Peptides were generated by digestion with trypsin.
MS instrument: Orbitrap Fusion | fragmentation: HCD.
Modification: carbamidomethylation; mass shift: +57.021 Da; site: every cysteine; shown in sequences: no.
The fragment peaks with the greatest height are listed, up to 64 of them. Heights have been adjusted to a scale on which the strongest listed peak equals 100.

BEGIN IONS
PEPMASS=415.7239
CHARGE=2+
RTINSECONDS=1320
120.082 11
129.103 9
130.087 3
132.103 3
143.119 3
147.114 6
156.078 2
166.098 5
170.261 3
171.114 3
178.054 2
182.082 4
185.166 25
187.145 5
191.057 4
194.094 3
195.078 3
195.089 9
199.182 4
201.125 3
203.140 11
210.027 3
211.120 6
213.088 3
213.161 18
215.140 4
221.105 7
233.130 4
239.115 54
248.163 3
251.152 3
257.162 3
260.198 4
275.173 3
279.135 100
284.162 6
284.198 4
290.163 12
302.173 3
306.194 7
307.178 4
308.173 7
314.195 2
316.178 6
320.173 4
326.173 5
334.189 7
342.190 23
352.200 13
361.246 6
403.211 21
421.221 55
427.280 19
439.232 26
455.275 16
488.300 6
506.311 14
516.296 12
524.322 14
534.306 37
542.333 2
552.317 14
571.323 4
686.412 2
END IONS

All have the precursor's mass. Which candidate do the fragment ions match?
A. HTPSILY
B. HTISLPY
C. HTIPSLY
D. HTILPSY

The peptide is HTISLPY (B). b and y ions matched: 2 for A, 6 for B, 3 for C and 3 for D.

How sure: probable
Annotation: 182.082 is y1 | 279.135 is y2 | 239.115 is b2 | 352.200 is b3 | 439.232 is b4 | 552.317 is b5 | 221.105 is b2-H2O | 334.189 is b3-H2O | 421.221 is b4-H2O | 534.306 is b5-H2O | 211.120 is a2 | 524.322 is a5 | 187.145 is int TI-CO | 201.125 is int IS | 215.140 is int TI | 284.162 is int TIS-H2O | 302.173 is int TIS